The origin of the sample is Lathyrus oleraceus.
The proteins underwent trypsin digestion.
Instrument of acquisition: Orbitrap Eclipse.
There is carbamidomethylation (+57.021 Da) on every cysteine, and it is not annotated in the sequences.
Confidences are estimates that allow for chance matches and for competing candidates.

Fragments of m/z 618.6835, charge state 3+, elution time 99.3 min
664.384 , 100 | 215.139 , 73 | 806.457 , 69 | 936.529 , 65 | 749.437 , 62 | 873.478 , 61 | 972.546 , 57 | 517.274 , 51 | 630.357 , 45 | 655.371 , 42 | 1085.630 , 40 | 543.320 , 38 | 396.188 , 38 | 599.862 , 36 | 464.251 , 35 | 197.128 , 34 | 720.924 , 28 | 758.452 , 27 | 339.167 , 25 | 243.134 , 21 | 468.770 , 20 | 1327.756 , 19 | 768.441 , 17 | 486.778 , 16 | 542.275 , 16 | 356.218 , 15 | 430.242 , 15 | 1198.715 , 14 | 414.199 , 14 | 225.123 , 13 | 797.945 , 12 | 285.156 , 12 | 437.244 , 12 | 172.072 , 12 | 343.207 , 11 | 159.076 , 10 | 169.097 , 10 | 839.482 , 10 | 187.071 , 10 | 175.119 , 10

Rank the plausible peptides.
ELNGIEILVDKLSSPAR
Conf.: very strong

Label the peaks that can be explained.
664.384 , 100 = y12++ | 215.139 , 73 = a2 | 806.457 , 69 = y15++ | 936.529 , 65 = none | 749.437 , 62 = y14++ | 873.478 , 61 = y8 | 972.546 , 57 = y9 | 517.274 , 51 = y5 | 630.357 , 45 = y6 | 655.371 , 42 = y12-H2O++ | 1085.630 , 40 = y10 | 543.320 , 38 = y10++ | 396.188 , 38 = b4-H2O | 599.862 , 36 = y11++ | 464.251 , 35 = none | 197.128 , 34 = none | 720.924 , 28 = y13++ | 758.452 , 27 = y7 | 339.167 , 25 = b3-H2O | 243.134 , 21 = b2 | 468.770 , 20 = none | 1327.756 , 19 = y12 | 768.441 , 17 = none | 486.778 , 16 = y9++ | 542.275 , 16 = none | 356.218 , 15 = internal IEI | 430.242 , 15 = y4 | 1198.715 , 14 = y11 | 414.199 , 14 = b4 | 225.123 , 13 = b2-H2O | 797.945 , 12 = y15-NH3++ | 285.156 , 12 = internal LNG | 437.244 , 12 = y8++ | 172.072 , 12 = internal NG | 343.207 , 11 = y3 | 159.076 , 10 = none | 169.097 , 10 = internal PA | 839.482 , 10 = none | 187.071 , 10 = none | 175.119 , 10 = y1
Further peaks fit a co-eluting peptide: DALPALLYGFR, 2+, precursor 618.34. Ions: 187.071 b2 | 542.275 y4 | 768.441 y6 | 839.482 y7 | 936.529 y8